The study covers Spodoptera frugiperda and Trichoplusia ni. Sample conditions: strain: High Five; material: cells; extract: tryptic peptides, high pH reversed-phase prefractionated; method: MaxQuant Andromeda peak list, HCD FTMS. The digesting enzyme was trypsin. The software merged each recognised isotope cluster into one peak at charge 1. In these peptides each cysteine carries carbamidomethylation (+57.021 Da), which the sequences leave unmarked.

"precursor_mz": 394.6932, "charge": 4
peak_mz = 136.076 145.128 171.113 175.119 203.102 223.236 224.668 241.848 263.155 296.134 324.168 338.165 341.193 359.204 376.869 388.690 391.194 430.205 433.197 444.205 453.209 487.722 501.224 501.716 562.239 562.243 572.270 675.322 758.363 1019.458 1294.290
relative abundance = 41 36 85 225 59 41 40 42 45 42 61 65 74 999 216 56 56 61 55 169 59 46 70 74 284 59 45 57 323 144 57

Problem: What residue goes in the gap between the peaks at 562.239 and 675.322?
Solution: The observed gap, 113.083, agrees with the residue mass of leucine or isoleucine (L/I), 113.084.

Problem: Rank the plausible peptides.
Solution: HSAHELTENPTPSR
Probability: 99%

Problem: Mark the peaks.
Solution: {"y1": 175.119, "y3": 359.204, "b3": 296.134, "b4": 433.197, "b5": 562.239, "b6": 675.322, "b6(2+)": 338.165, "b7(2+)": 388.690, "b8(2+)": 453.209, "b9": 1019.458, "y3-18": 341.193, "b7-18": 758.363, "b8-18(2+)": 444.205, "b9-18(2+)": 501.224, "b9-17(2+)": 501.716}

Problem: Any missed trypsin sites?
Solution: No.

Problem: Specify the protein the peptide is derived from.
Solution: Transformer-2 protein homolog beta isoform X1 (LOC113491942, A0A7E5V9M5, Trichoplusia ni), residues 143 to 156.

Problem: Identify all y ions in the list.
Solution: y1 and y3.